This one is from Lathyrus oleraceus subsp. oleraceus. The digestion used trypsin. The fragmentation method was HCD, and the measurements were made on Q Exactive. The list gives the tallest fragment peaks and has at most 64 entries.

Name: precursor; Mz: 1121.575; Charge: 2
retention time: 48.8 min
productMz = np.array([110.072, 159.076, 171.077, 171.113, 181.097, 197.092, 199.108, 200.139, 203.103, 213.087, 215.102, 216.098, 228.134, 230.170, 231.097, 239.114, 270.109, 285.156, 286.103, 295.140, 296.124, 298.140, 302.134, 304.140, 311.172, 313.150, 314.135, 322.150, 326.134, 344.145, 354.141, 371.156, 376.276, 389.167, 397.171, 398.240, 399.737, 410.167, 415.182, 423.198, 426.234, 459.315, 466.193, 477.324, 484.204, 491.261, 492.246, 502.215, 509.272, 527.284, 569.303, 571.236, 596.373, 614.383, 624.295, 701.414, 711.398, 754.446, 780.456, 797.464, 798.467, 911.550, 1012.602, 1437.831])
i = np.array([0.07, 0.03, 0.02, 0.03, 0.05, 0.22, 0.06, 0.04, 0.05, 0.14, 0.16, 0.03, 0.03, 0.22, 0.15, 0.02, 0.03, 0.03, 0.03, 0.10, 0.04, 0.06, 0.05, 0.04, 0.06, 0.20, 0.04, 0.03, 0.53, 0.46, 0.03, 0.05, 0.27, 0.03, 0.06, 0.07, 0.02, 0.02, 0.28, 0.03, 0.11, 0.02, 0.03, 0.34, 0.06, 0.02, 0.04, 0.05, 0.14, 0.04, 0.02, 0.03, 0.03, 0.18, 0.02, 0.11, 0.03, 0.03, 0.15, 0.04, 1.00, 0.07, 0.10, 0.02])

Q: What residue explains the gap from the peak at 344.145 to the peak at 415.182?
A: The distance between the peaks is 71.037, which fits the residue mass of alanine (A), 71.037.

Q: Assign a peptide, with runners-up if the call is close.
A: [+42.0106]-ATEASSTDPTNITIPSHTK[+229.1629]
Match confidence: confident
Alternatives: none

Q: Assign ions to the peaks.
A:
ion	m/z
y1	376.276
y2	477.324
y3	614.383
y4	701.414
y5	798.467
y6	911.550
y7	1012.602
y11	1437.831
b2	215.102
b3	344.145
b4	415.182
b5	502.215
y2-H2O	459.315
y3-H2O	596.373
y5-H2O	780.456
b2-H2O	197.092
b3-H2O	326.134
b4-H2O	397.171
b5-H2O	484.204
b6-H2O	571.236
internal AS	159.076
internal PT-CO	171.113
internal PT-H2O	181.097
internal PT	199.108
internal NI-CO	200.139
internal TE-CO	203.103
internal DP	213.087
internal TN	216.098
internal NI	228.134
internal TE	231.097
internal HT	239.114
internal PTN-H2O	295.140
internal TDP-H2O	296.124
internal TEA	302.134
internal PSH-H2O	304.140
internal PTN	313.150
internal TDP	314.135
internal PSH	322.150
internal TEAS	389.167
internal PSHT	423.198
internal PTNI	426.234
internal PTNIT	527.284
imm. H	110.072
whole tag	230.170